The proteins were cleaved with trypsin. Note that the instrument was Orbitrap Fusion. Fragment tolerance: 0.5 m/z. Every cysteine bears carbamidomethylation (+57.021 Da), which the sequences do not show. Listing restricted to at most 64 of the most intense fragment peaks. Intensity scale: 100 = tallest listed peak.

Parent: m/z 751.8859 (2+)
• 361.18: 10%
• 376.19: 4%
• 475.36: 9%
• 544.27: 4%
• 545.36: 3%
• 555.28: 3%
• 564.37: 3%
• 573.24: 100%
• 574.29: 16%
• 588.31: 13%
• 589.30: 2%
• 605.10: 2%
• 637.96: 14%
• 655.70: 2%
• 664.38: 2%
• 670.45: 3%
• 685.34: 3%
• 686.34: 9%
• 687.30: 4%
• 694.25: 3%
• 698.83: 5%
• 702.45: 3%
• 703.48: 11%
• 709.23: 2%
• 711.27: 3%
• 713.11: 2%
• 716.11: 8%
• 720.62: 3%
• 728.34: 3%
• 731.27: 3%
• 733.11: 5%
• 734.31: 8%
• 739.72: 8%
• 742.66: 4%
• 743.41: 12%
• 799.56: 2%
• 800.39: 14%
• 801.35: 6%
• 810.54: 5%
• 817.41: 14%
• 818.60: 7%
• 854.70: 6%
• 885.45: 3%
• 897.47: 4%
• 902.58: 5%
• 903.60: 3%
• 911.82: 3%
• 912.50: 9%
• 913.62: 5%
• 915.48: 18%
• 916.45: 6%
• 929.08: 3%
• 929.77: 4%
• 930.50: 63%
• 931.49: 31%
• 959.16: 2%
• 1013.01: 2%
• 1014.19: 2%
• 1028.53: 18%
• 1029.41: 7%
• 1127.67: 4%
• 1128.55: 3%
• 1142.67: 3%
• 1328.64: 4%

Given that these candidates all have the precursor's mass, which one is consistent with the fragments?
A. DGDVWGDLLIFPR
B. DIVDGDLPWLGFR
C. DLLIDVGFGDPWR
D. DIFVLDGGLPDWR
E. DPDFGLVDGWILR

Chosen: D (DIFVLDGGLPDWR).

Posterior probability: 0.99
Fragment ions: 361.18 = y2, 376.19 = b3, 475.36 = b4, 564.37 = y10^2, 573.24 = y4, 574.29 = y4 iso1, 588.31 = b5, 589.30 = b5 iso1, 637.96 = y11^2, 685.34 = b6-18, 686.34 = y5, 687.30 = y5 iso1, 703.48 = b6, 743.41 = y6, 800.39 = y7, 801.35 = y7 iso1, 817.41 = b8, 818.60 = b8 iso1, 897.47 = y8-18, 912.50 = b9-18, 913.62 = b9-18 iso1, 915.48 = y8, 916.45 = y8 iso1, 930.50 = b9, 931.49 = b9 iso1, 1028.53 = y9, 1029.41 = y9 iso1, 1127.67 = y10, 1128.55 = y10 iso1, 1142.67 = b11, 1328.64 = b12